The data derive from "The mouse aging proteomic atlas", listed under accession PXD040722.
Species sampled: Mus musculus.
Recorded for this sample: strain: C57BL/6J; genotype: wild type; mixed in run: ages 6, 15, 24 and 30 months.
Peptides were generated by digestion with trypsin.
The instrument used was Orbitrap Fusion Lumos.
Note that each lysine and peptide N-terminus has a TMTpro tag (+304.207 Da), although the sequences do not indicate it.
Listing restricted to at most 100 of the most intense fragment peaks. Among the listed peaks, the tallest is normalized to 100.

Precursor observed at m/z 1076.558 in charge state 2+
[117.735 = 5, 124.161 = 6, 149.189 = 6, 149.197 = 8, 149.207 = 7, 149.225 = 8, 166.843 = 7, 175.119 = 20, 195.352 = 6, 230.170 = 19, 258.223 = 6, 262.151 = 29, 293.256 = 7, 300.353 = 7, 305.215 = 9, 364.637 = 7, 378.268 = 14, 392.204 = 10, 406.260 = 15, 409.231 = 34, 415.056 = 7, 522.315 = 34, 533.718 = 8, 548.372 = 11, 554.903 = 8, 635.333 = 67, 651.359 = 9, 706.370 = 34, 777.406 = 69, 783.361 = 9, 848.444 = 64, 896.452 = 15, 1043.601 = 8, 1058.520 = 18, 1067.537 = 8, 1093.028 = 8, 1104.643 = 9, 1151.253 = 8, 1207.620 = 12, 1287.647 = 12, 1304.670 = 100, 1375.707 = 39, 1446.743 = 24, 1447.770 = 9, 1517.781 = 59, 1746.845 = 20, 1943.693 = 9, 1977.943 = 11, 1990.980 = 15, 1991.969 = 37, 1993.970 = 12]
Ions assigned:
175.119 → y1
409.231 → y3
522.315 → y4
651.359 → y5
1207.620 → y12
1304.670 → y13
1375.707 → y14
1446.743 → y15
1517.781 → y16
1746.845 → y19
406.260 → b1
635.333 → b4
706.370 → b5
777.406 → b6
848.444 → b7
392.204 → y3-NH3
1287.647 → y13-NH3
378.268 → a1
305.215 → cleaved tag
Peptide candidates:
1. TGGDAAAPGAAGTQAELPHR (confidence 0.99)
PTMs: only the fixed ones | Formula: C84[13C]7H147N27[15N]2O31 | Monoisotopic mass: 2151.0993 Da | Matched intensity: 66% | Cleavages seen: 10 of 19 | Organism: Mus musculus | Neutral mass: 2151.101 Da | Cleavage: one end was not made by the enzyme | Order taken from the database: G2-D4, G9-A15, P18-H19